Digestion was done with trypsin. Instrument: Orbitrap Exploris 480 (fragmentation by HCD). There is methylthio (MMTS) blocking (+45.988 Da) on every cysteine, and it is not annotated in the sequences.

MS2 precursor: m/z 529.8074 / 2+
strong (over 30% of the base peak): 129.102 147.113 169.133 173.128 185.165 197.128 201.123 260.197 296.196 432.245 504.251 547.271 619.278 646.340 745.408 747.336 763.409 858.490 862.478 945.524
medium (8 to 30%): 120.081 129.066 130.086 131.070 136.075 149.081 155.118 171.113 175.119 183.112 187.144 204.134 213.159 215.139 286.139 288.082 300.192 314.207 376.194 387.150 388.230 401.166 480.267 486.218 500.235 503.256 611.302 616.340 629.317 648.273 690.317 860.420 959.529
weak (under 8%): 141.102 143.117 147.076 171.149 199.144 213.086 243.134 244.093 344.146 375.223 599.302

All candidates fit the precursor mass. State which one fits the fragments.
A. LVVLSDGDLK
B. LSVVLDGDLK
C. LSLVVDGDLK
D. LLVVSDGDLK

C, sequence LSLVVDGDLK. Count the b and y ions that match: 7 for A, 9 for B, 11 for C and 6 for D.

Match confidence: 99%
Ions assigned:
ion	m/z
y1	147.113
y2	260.197
y3	375.223
y4	432.245
y5	547.271
y6	646.340
y7	745.408
y8	858.490
y9	945.524
b2	201.123
b3	314.207
y1-H2O	129.102
y1-NH3	130.086
y6-NH3	629.317
b2-H2O	183.112
b3-H2O	296.196
a2	173.128
int. VV-CO	171.149
int. LV-CO	185.165
int. VV	199.144
int. LV	213.159
int. GDL	286.139
int. DGD	288.082
int. SLV	300.192
int. VDGD	387.150
int. DGDL	401.166
Probably co-isolated: VPVFLDGGVR/2 at m/z 529.80, with y1 175.119, b2 197.128, y4 388.230, y5 503.256, y6 616.340, y7 763.409, y8 862.478, y9 959.529